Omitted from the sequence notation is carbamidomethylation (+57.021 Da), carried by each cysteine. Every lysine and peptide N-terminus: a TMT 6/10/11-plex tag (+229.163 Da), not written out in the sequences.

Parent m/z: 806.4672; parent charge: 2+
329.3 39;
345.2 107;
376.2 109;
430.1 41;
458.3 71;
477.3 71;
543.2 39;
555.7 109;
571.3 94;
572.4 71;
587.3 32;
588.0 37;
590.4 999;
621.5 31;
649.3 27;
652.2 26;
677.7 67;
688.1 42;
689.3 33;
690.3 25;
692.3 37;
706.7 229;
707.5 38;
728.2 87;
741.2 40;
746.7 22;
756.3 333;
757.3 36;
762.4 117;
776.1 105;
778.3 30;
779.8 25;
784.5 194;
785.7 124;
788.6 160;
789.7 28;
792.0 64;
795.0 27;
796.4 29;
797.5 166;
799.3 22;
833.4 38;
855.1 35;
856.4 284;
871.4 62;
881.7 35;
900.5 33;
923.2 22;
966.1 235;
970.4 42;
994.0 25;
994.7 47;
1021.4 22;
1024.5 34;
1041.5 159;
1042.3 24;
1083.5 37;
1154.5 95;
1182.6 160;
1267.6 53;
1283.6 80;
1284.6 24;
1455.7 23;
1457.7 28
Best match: DLIGIDNLVTPGR [0.99]
Modifications: only the fixed ones; Formula: C68[13C]4H123N18[15N]O22; Monoisotopic mass: 1610.9195 Da; Share of listed intensity explained: 34%; Bond coverage: 9 of 12; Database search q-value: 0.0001; Source protein: FERM, ARHGEF and pleckstrin domain-containing protein 1 (Farp1, F8VPU2); Protein positions: 749-761
Labelled peaks:
329.3 39 ?;
345.2 107 b1;
376.2 109 ?;
430.1 41 ?;
458.3 71 b2;
477.3 71 ?;
543.2 39 a3;
555.7 109 ?;
571.3 94 b3;
572.4 71 ?;
587.3 32 ?;
588.0 37 ?;
590.4 999 ?;
621.5 31 ?;
649.3 27 ?;
652.2 26 ?;
677.7 67 ?;
688.1 42 ?;
689.3 33 ?;
690.3 25 ?;
692.3 37 ?;
706.7 229 ?;
707.5 38 ?;
728.2 87 ?;
741.2 40 ?;
746.7 22 ?;
756.3 333 y7;
757.3 36 y7 isotope;
762.4 117 ?;
776.1 105 ?;
778.3 30 ?;
779.8 25 ?;
784.5 194 ?;
785.7 124 ?;
788.6 160 ?;
789.7 28 ?;
792.0 64 ?;
795.0 27 ?;
796.4 29 ?;
797.5 166 precursor-H2O++;
799.3 22 ?;
833.4 38 ?;
855.1 35 ?;
856.4 284 b6;
871.4 62 y8;
881.7 35 ?;
900.5 33 ?;
923.2 22 ?;
966.1 235 ?;
970.4 42 b7;
994.0 25 ?;
994.7 47 ?;
1021.4 22 ?;
1024.5 34 y10-NH3;
1041.5 159 y10;
1042.3 24 y10 isotope;
1083.5 37 b8;
1154.5 95 y11;
1182.6 160 b9;
1267.6 53 y12;
1283.6 80 b10;
1284.6 24 b10 isotope;
1455.7 23 ?;
1457.7 28 ?

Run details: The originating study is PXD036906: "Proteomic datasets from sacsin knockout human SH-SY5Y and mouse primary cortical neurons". Organism of origin: Mus musculus. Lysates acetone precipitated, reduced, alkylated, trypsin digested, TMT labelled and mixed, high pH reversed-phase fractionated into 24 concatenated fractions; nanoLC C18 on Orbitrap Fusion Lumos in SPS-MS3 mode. The protease here was trypsin. Frag. method: CID. Fragment tolerance: 0.5 m/z.